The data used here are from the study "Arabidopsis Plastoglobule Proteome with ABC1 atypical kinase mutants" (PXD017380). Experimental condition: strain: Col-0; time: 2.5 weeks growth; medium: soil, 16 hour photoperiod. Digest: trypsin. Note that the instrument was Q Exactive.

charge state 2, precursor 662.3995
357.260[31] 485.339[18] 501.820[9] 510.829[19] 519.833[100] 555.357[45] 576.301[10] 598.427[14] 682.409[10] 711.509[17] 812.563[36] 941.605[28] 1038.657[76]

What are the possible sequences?
VDAPETLLKPIK
Conf.: 0.99

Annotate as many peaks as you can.
485.339 is y4 | 510.829 is y9-H2O^2 | 519.833 is y9^2 | 555.357 is y10^2 | 598.427 is y5 | 711.509 is y6 | 812.563 is y7 | 941.605 is y8 | 1038.657 is y9